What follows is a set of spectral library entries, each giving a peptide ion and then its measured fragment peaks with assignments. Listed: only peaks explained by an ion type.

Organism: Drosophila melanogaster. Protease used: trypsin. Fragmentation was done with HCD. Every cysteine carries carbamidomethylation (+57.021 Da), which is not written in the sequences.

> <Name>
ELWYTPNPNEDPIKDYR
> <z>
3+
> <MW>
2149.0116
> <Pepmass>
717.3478
102.056;6 (a1)
136.076;18 (imm. Y)
159.092;100 (imm. W)
175.120;11 (y1)
184.109;8 (PN-CO internal)
199.109;7 (TP internal)
212.104;28 (PN internal)
215.140;43 (a2)
225.124;7 (b2-H2O)
243.134;10 (b2)
245.077;12 (ED internal)
265.119;7 (YT internal)
322.156;17 (WY-CO internal)
338.184;79 (y2)
350.151;8 (WY internal)
411.203;16 (b3-H2O)
429.216;9 (b3)
451.199;6 (WYT internal)
456.174;9 (PNED internal)
581.305;6 (y4)
623.809;21 (y10^2)
667.273;7 (PNPNED internal)
729.358;25 (y12^2)
779.882;14 (y13^2)
791.445;38 (y6)
906.471;8 (y7)
1246.609;27 (y10)
1457.701;6 (y12)
END
Estimated confidence: 99%

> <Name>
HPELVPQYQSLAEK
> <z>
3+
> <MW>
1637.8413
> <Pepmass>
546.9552
101.072;13 (imm. Q)
110.072;28 (imm. H)
129.103;55 (y1-H2O)
130.087;39 (y1-NH3)
136.076;76 (imm. Y)
147.113;58 (y1)
235.120;31 (b2)
258.146;27 (y2-H2O)
276.156;23 (y2)
340.188;23 (PEL internal)
346.153;23 (b3-H2O)
347.194;24 (y3)
439.257;11 (PELV internal)
459.236;18 (b4-H2O)
477.247;38 (b4)
558.306;27 (b5-H2O)
576.316;100 (b5)
658.344;15 (y6-NH3)
675.368;17 (y6)
801.428;25 (b7)
838.438;43 (y7)
END
Estimated confidence: 99%

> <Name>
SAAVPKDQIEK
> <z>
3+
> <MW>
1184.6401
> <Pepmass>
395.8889
101.072;4 (imm. Q)
115.087;4 (AA-CO internal)
129.103;62 (y1-H2O)
130.087;32 (y1-NH3)
131.082;100 (a2)
141.067;9 (b2-H2O)
143.082;3 (AA internal)
143.119;43 (AV-CO internal)
147.113;43 (y1)
159.077;84 (b2)
171.113;12 (AV internal)
212.104;6 (b3-H2O)
226.156;11 (PK internal)
230.114;17 (b3)
244.094;5 (DQ internal)
258.146;7 (y2-H2O)
276.156;6 (y2)
341.182;4 (PKD internal)
357.177;3 (DQI internal)
380.714;4 (y6^2)
429.242;71 (y7^2)
469.244;5 (PKDQ internal)
478.776;5 (y8^2)
517.300;5 (y4)
554.334;4 (b6)
582.328;10 (PKDQI internal)
632.328;25 (y5)
711.371;12 (PKDQIE internal)
760.424;21 (y6)
857.477;52 (y7)
END
Estimated confidence: 99%

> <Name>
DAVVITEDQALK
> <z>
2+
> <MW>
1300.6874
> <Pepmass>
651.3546
101.072;4 (imm. Q)
129.103;20 (y1-H2O)
130.087;10 (y1-NH3)
147.113;17 (y1)
159.077;19 (a2)
171.150;14 (VV-CO internal)
185.166;11 (VI-CO internal)
187.072;65 (b2)
199.145;10 (VV internal)
213.161;6 (VI internal)
215.140;6 (IT internal)
231.098;3 (TE internal)
258.146;14 (a3)
260.198;6 (y2)
286.141;100 (b3)
315.129;4 (DQA internal)
331.235;8 (y3)
346.125;5 (TED internal)
385.210;31 (b4)
442.268;4 (y4-NH3)
459.294;13 (y4)
574.322;13 (y5)
703.366;15 (y6)
804.413;74 (y7)
917.498;76 (y8)
1016.568;58 (y9)
1115.632;3 (y10)
END
Estimated confidence: 99%

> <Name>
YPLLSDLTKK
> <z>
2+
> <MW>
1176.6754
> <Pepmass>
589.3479
129.103;87 (y1-H2O)
130.087;17 (y1-NH3)
136.076;100 (imm. Y)
147.113;30 (y1)
233.129;30 (a2)
261.124;28 (b2)
275.209;13 (y2)
324.230;10 (PLL internal)
374.211;9 (b3)
507.815;25 (y9^2)
691.399;38 (y6)
804.488;54 (y7)
917.573;42 (y8)
1014.618;16 (y9)
END
Estimated confidence: 99%